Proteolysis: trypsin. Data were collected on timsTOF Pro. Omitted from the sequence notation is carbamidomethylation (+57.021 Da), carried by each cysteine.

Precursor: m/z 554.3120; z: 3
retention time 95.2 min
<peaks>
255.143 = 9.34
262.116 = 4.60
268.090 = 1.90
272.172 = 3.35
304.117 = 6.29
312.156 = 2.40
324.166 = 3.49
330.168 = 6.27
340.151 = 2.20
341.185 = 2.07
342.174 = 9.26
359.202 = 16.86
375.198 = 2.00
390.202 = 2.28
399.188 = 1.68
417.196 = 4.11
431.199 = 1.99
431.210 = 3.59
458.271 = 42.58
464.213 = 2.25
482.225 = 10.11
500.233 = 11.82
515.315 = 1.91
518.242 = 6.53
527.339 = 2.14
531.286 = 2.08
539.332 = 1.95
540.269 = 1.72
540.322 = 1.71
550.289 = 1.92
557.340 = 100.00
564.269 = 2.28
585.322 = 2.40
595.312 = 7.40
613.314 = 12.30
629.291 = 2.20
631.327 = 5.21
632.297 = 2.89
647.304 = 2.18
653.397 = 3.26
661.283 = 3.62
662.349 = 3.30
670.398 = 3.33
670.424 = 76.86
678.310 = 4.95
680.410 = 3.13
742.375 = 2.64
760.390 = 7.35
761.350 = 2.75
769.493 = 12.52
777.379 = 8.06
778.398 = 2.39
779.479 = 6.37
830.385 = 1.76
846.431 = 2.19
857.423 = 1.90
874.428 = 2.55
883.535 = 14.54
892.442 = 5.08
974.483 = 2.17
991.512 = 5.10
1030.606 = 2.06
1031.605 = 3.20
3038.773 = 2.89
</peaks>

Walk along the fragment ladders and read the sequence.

Neutral mass 1659.914 Da (precursor m/z 554.3120, 3+).

y ions read from the C-terminal end; the starting point is water plus a proton (19.018):
y2 272.172: +253.154 = tentatively P + R, order unknown
y3 359.202: +87.030 = S
y4 458.271: +99.069 = V
y5 557.340: +99.069 = V
y6 670.424: +113.084 = L/I
y7 769.493: +99.069 = V
y8 883.535: +114.042 = N
y9 1030.606: +147.071 = F
From the final y ion to the full peptide (MH+): 630.32 = unidentified residues

Reading from the N-terminal end, the b series starts at a proton (1.007):
b 330.168: +329.161 = unidentified residues
b 431.210: +101.042 = T
b 518.242: +87.032 = S
b 631.327: +113.085 = L/I
b 778.398: +147.071 = F
b 892.442: +114.044 = N
b 991.512: +99.070 = V

These singly charged ions give only part of the sequence: (329.161 Da)TSLFNVLVVS(253.154 Da). L = Leu or Ile.

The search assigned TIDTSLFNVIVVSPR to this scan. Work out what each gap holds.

329.161: TID, 329.159 by calculation
253.154: PR, 253.154 by calculation
Calculated mass 1659.920 Da; observed 1659.914 Da.

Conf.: 99%
Fragment matches: {"y2": 272.172, "y3": 359.202, "y4": 458.271, "y5": 557.340, "y6": 670.424, "y7": 769.493, "y8": 883.535, "y9": 1030.606, "b3": 330.168, "b4": 431.210, "b5": 518.242, "b6": 631.327, "b7": 778.398, "b8": 892.442, "b9": 991.512, "y2-NH3": 255.143, "y3-NH3": 342.174, "y5-H2O": 539.332, "y5-NH3": 540.322, "y6-NH3": 653.397, "b3-H2O": 312.156, "b5-H2O": 500.233, "b6-H2O": 613.314, "b7-H2O": 760.390, "b8-H2O": 874.428, "b9-NH3": 974.483, "int. FN": 262.116, "int. IDTS": 417.196}